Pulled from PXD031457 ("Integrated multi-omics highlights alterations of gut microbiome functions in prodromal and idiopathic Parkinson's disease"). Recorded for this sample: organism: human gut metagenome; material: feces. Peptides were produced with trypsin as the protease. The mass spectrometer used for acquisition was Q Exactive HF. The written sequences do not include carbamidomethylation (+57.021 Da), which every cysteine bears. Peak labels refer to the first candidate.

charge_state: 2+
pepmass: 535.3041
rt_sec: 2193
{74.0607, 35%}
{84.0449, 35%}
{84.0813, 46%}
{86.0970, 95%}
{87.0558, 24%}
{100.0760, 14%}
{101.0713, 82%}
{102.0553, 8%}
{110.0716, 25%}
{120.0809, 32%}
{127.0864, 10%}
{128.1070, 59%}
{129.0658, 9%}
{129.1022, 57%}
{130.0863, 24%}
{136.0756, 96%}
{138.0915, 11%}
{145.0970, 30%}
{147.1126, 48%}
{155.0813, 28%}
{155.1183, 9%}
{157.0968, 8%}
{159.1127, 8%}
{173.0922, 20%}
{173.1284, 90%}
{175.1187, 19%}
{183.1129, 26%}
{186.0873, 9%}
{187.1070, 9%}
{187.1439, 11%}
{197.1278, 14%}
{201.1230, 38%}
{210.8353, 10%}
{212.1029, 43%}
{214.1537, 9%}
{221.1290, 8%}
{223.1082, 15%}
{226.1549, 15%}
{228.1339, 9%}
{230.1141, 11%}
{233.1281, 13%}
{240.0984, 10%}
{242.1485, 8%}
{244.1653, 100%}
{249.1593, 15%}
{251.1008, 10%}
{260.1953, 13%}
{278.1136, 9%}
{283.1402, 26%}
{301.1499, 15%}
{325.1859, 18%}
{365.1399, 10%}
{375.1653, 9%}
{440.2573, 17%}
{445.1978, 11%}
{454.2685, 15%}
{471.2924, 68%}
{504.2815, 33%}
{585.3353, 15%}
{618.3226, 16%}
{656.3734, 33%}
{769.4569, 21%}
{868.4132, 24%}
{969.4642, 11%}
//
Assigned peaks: {"74.0607": "immonium T", "84.0449": "immonium Q-NH3", "84.0813": "immonium K-NH3", "86.0970": "immonium L/I", "87.0558": "immonium N", "101.0713": "immonium Q", "129.1022": "y(1)-H2O", "130.0863": "y(1)-NH3", "145.0970": "a(2)", "147.1126": "y(1)", "155.0813": "b(2)-H2O", "173.0922": "b(2)", "260.1953": "y(2)", "283.1402": "b(3)-H2O", "301.1499": "b(3)", "325.1859": "internal PNL", "454.2685": "y(4)-NH3", "471.2924": "y(4)", "585.3353": "y(5)", "656.3734": "y(6)", "769.4569": "y(7)"}
First choice: ATQLANPNLK
Certainty: 99%
Competing matches: -
Intensity explained: 45% | Bonds covered: 7 of 9 | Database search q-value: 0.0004 | Observed mass: 1068.594 Da